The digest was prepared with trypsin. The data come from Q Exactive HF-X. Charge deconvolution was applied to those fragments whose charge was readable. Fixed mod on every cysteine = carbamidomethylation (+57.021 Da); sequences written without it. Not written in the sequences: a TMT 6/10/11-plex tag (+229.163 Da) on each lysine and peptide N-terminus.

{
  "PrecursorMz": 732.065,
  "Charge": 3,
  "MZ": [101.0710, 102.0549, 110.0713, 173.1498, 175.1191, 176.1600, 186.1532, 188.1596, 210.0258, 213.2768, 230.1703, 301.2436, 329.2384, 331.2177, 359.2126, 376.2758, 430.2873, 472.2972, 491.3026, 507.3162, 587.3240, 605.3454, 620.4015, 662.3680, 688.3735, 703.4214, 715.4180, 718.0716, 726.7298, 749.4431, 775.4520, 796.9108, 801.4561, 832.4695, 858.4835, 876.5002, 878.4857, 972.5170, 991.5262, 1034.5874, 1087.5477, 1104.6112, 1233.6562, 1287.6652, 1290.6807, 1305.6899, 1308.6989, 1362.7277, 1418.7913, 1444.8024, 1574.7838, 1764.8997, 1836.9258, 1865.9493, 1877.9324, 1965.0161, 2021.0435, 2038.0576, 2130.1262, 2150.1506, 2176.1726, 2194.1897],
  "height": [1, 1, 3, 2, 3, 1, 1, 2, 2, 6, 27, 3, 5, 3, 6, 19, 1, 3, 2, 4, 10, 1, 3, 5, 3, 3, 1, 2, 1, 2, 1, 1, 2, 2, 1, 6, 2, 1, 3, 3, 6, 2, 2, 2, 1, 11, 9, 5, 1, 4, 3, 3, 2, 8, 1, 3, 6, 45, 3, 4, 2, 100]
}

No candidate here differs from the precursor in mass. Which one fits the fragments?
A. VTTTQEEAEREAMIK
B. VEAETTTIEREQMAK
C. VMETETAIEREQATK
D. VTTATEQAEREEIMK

VTTATEQAEREEIMK, option D.

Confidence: 99%
Annotation:
* 376.2758 = y1 +K
* 507.3162 = y2 +M
* 620.4015 = y3 +I
* 749.4431 = y4 +E
* 878.4857 = y5 +E
* 1034.5874 = y6 +R
* 1362.7277 = y9 +QAE
* 796.9108 = y11++ +TE
* 1764.8997 = y13 +TA
* 1865.9493 = y14 +T
* 329.2384 = b1 +V
* 430.2873 = b2 +T
* 703.4214 = b5 +TAT
* 832.4695 = b6 +E
* 1574.7838 = b12
* 301.2436 = a1
* 2194.1897 = prec
* 101.0710 = Q immonium
* 102.0549 = E immonium
* 230.1703 = intact tag